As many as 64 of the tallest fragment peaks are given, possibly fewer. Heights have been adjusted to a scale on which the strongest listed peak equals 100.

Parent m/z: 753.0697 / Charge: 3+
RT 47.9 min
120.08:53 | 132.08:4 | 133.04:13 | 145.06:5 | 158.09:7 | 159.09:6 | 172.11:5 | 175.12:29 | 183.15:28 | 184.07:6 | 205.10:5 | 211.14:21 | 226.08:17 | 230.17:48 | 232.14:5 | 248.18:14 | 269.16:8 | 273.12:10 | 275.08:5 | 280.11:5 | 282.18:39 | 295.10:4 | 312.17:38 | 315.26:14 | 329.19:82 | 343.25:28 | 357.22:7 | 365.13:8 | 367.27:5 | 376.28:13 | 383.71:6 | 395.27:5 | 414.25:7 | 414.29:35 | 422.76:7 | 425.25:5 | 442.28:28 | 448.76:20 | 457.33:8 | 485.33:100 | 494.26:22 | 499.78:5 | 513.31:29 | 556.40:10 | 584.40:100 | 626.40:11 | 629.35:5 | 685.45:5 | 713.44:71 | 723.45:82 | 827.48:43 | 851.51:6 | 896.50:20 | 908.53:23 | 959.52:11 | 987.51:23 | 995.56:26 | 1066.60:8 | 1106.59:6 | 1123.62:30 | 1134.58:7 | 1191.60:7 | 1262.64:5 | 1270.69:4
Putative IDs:
1) [TMT6plex]-IAAVENC[Carbamidomethyl]FGASGQPLALPGR - 0.99
PTMs: a TMT 6/10/11-plex tag on the N-terminus and carbamidomethylation on C7
Mass error: -0.7 ppm
Protein's organism: Rattus norvegicus
Order taken from the database: none
Peaks accounted for:
120.08 → F immonium
133.04 → C(cam) immonium
145.06 → int SG
158.09 → y(1)-NH3
175.12 → y(1)
183.15 → int PL-CO
205.10 → int FG
211.14 → int PL
230.17 → whole tag
232.14 → y(2)
273.12 → int SGQ
275.08 → int NC[Carbamidomethyl]
282.18 → int PLA
312.17 → y(3)-NH3
315.26 → a(1)
329.19 → y(3)
343.25 → b(1)
365.13 → int C[Carbamidomethyl]FG
395.27 → int PLAL
414.29 → b(2)
425.25 → y(4)-NH3
442.28 → y(4)
457.33 → a(3)
485.33 → b(3)
513.31 → y(5)
556.40 → a(4)
584.40 → b(4)
626.40 → y(6)
685.45 → a(5)
713.44 → b(5)
723.45 → y(7)
827.48 → b(6)
851.51 → y(8)
908.53 → y(9)
959.52 → a(7)
987.51 → b(7)
995.56 → y(10)
1066.60 → y(11)
1106.59 → y(12)-NH3
1123.62 → y(12)
1134.58 → b(8)
1191.60 → b(9)
1262.64 → b(10)
1270.69 → y(13)

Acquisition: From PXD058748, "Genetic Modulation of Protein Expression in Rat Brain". Organism(s): Rattus norvegicus. Experimental condition: material: whole brain. The proteins underwent trypsin digestion. The instrument was Orbitrap Fusion, and the fragmentation method was HCD.